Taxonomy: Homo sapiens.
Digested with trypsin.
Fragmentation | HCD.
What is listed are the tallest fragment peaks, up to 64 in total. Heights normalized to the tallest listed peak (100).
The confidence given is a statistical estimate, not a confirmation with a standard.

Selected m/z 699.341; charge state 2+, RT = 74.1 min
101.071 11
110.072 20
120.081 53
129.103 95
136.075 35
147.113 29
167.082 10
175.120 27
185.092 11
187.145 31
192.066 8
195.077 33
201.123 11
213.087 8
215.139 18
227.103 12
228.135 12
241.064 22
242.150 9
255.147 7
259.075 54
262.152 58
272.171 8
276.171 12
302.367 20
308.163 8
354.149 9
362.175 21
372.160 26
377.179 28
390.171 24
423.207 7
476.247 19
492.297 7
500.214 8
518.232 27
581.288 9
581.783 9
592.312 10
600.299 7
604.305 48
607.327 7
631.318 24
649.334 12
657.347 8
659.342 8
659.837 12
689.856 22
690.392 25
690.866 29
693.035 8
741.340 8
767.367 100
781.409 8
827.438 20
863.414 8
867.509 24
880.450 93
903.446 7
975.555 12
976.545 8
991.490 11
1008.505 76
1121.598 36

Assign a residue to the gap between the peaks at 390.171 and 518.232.
Observed difference: 128.061. Matching residue: glutamine (Q). Residue mass: 128.059.

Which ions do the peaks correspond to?
101.07	Q immonium
136.08	Y immonium
175.12	y1
201.12	internal-SL
213.09	b2-CH4SO
228.14	internal-QV
242.15	internal-LQ
259.08	b2-H2O
262.15	y2
362.18	a3
372.16	b3-H2O
377.18	y3
390.17	b3
476.25	y4
500.21	b4-H2O
518.23	b4
604.31	y5
631.32	b5
767.37	y6
880.45	y7
991.49	y8-NH3
1008.51	y8
1121.60	y9

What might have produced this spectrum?
1. (+42.01)-M(+15.99)SLQLYQVDSR (99%)

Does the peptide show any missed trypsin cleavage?
Zero.

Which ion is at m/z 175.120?
The peak at m/z 175.120 belongs to y1, i.e. the last residue (R), charge 1+.

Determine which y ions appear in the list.
y1, y2, y3, y4, y5, y6, y7, y8 and y9.